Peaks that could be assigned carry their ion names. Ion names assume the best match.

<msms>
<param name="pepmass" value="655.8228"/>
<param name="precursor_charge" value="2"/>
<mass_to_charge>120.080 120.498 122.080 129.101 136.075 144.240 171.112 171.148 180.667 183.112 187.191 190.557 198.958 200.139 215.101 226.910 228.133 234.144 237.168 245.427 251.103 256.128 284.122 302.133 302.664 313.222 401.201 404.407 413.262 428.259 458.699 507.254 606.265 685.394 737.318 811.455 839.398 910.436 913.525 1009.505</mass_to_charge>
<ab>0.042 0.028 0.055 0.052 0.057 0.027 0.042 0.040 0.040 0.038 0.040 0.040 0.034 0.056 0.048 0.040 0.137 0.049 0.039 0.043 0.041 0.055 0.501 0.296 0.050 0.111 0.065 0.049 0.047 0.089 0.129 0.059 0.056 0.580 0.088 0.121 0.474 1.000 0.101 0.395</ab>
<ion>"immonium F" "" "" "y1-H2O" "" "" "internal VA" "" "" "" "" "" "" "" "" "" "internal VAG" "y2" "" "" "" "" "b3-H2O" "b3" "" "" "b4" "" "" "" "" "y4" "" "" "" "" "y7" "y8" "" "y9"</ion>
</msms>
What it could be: {"DSVVAGFQW[Oxidation]ASK": "40%"}
Neutral mass: 1309.631 Da

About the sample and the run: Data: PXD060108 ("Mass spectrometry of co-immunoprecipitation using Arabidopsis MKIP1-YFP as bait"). Biological source: Arabidopsis thaliana. Experimental condition: strain: Col-0; extract: anti-YFP co-immunoprecipitate. Cleaved with trypsin. MS used: Q Exactive. The peak lists were processed by MaxQuant, which moves fragments of known charge to their 1+ m/z.